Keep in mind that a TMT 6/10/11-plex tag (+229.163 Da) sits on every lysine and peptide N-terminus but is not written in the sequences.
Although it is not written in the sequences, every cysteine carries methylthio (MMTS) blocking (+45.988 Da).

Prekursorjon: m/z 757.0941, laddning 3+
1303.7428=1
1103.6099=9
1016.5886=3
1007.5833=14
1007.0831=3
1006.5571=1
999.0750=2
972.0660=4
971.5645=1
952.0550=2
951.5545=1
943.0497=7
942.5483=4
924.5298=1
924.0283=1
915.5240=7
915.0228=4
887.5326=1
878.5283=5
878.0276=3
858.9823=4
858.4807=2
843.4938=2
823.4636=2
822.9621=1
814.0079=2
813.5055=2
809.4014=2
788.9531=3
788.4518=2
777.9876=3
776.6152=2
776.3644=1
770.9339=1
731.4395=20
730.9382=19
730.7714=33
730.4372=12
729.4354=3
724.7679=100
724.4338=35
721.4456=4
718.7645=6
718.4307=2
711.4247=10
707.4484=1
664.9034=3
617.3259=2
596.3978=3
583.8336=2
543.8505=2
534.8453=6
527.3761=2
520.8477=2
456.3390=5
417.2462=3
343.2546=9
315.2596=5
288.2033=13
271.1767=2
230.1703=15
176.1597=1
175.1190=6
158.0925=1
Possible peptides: {"ILAS(ph)DKPYILAEELR": "99%"}
Molecular formula: C95[13C]8H172N21[15N]2O31P
Calculated monoisotopic mass: 2268.2536 Da
Species: Mus musculus
Peak identities:
  158.0925 y1-NH3
  175.1190 y1
  230.1703 intact tag
  271.1767 y2-NH3
  288.2033 y2
  315.2596 a1
  343.2546 b1
  417.2462 y3
  456.3390 b2
  527.3761 b3
  534.8453 b6-H3PO4²⁺
  583.8336 b6²⁺
  596.3978 b4-H3PO4
  617.3259 y5
  664.9034 b8-H3PO4²⁺
  711.4247 b5-H3PO4
  721.4456 b9-H3PO4²⁺
  724.4338 precursor-H3PO4³⁺
  730.9382 y10²⁺
  731.4395 y10²⁺+i
  777.9876 b10-H3PO4²⁺
  788.4518 y11²⁺
  788.9531 y11²⁺+i
  809.4014 b5
  813.5055 b11-H3PO4²⁺
  814.0079 b11-H3PO4²⁺+i
  822.9621 y12-H3PO4²⁺
  823.4636 y12-H3PO4²⁺+i
  843.4938 y7
  858.4807 y13-H3PO4²⁺
  878.0276 b12-H3PO4²⁺
  878.5283 b12-H3PO4²⁺+i
  915.0228 y14-H3PO4²⁺
  915.5240 y14-H3PO4²⁺+i
  942.5483 b13-H3PO4²⁺
  943.0497 b13-H3PO4²⁺+i
  1006.5571 y8
  1103.6099 y9

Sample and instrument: Organism of origin: Mus musculus. Conditions of this sample: strain: C57BL/6J; material: quadriceps muscle; extract: TiO2 phosphopeptide enrichment (acetyl-lysine flow-through); sex: male; mixed groups: young, aged, aged + Corylin, pooled reference. The proteins were cleaved with trypsin. Tandem mass spectra were obtained on Orbitrap Fusion Lumos.